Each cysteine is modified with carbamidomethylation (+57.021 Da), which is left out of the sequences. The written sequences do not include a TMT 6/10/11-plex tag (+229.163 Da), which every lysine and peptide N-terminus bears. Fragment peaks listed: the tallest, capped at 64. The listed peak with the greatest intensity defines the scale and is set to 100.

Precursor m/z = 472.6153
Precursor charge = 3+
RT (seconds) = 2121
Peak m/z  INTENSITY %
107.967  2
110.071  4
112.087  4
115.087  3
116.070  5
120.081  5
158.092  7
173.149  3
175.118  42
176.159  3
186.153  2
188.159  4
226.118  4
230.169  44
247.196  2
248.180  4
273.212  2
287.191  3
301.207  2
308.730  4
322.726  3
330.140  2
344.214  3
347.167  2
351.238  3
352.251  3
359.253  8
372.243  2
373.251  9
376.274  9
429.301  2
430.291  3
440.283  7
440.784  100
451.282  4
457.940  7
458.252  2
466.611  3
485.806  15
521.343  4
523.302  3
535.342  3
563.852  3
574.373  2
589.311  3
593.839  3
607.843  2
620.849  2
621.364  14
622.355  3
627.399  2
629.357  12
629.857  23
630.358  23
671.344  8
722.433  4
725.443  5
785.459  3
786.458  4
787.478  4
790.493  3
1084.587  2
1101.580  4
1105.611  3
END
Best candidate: GKTPQVGDR, probability 99%
Modifications: only the fixed ones; Formula: C55[13C]8H108N16[15N]2O18; Error: -4.0 ppm; Backbone bonds with an ion: 7 of 8; Residues the ladder does not order: P4-Q5
Annotated peaks: 112.09 Imm-R-NH3, 158.09 y1-NH3, 175.12 y1, 230.17 intact tag, 287.19 b1, 322.73 b2^2, 330.14 y3-NH3, 347.17 y3, 373.25 b3^2, 466.61 precursor-H2O^3, 485.81 b5^2, 535.34 b6^2, 563.85 b7^2, 621.36 b8^2, 671.34 y6

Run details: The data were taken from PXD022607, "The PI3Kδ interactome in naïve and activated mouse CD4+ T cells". In terms of species, the sample is from Mus musculus. The sample: material: CD4+ T cell blasts; extract: streptavidin affinity purification; mixed: p110δ-AviTag vs control pull-down, unstimulated vs TCR-stimulated. The digestion used trypsin. Precursors were fragmented using HCD; instrument: Q Exactive Plus.